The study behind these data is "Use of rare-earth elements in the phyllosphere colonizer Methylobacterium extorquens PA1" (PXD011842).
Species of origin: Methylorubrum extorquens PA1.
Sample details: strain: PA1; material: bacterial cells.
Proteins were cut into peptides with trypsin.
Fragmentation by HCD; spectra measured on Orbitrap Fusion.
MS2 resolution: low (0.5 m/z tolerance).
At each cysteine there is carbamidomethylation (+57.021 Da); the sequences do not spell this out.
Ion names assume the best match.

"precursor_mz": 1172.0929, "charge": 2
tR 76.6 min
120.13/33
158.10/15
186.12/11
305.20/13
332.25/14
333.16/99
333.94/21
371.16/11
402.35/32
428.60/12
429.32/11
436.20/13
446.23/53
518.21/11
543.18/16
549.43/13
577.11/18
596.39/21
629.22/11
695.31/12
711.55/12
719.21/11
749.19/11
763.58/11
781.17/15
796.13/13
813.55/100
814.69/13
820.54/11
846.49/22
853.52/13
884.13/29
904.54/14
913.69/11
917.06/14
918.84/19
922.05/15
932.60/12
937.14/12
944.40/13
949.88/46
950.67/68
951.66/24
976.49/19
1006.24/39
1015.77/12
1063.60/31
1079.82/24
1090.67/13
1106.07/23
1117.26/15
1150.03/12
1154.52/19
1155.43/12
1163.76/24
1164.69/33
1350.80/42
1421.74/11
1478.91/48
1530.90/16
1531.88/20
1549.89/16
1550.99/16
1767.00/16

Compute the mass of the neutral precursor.
2342.171 Da, where the mass equals 2 times (m/z − 1.00728).

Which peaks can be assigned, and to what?
120.13 = imm(F) | 158.10 = a2+ | 186.12 = b2+ | 305.20 = a3+ | 333.16 = b3+ | 402.35 = y4+ | 429.32 = b4-NH3+ | 446.23 = b4+ | 711.55 = y13++ | 813.55 = y8+ | 814.69 = y8+ M+1 | 846.49 = y16-H2O++ | 884.13 = y17++ | 904.54 = b9-H2O+ | 922.05 = b17++ | 932.60 = y9-H2O+ | 949.88 = y18++ | 950.67 = y9+ | 951.66 = y9+ M+1 | 976.49 = b10-NH3+ | 1006.24 = y19++ | 1063.60 = y10+ | 1079.82 = y20++ | 1106.07 = y21-H2O++ | 1164.69 = y11+ | 1350.80 = y12+ | 1421.74 = y13+ | 1478.91 = y14+ | 1531.88 = y15-H2O+ | 1549.89 = y15+ | 1550.99 = y15+ M+1 | 1767.00 = y17+

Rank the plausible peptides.
  NAFLMGCAGAWTLHPSQVALAK, 0.99